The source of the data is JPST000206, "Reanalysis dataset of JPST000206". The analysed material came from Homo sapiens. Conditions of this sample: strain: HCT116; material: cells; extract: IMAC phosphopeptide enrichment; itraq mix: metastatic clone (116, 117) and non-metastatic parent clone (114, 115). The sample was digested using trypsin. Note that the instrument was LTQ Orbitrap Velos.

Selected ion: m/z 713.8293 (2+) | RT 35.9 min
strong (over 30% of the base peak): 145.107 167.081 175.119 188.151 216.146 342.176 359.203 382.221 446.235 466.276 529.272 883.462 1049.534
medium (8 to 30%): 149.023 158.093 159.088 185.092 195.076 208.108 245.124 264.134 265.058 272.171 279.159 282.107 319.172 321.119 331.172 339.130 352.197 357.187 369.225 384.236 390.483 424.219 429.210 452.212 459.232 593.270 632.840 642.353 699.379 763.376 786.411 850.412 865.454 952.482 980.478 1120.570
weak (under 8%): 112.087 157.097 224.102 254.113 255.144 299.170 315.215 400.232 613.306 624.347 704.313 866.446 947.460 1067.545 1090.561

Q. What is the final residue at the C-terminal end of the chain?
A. R (arginine).

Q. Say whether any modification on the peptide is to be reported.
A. Yes, the peptide carries an iTRAQ 4-plex tag on the N-terminus, phosphorylation on S3 and oxidation on M8.

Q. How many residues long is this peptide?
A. The peptide is 12 residues long.

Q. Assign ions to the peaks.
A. 175.12: y1 +R; 359.20: y3 +PS; 446.24: y4 +S; 593.27: y5 +M(+15.99); 763.38: y7 +GL; 850.41: y8 +S; 947.46: y9 +P; 216.15: b1 +(+144.10)-A; 158.09: y1-NH3; 245.12: y2-NH3; 342.18: y3-NH3; 429.21: y4-NH3; 529.27: y5-CH4SO; 642.35: y6-CH4SO; 699.38: y7-CH4SO; 786.41: y8-CH4SO; 883.46: y9-CH4SO; 382.22: b3-H3PO4; 188.15: a1; 157.10: internal PS-CO; 167.08: internal PS-H2O; 185.09: internal PS; 265.06: internal PS(+79.97); 112.09: immonium R-NH3; 145.11: tag ion

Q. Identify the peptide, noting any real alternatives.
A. (+144.10)-APS(+79.97)PSGLM(+15.99)SPSR (0.98)

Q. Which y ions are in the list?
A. y1, y3, y4, y5, y7, y8 and y9.

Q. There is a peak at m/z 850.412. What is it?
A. For m/z 850.412, the assignment is y8: the last 8 residues (SGLMSPSR), charge 1+.

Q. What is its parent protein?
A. Calmodulin-regulated spectrin-associated protein 3 (CAMSAP3, Q9P1Y5), residues 1072 to 1083.

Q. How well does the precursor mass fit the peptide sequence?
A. Theoretical m/z 713.8295; mass error -0.3 ppm.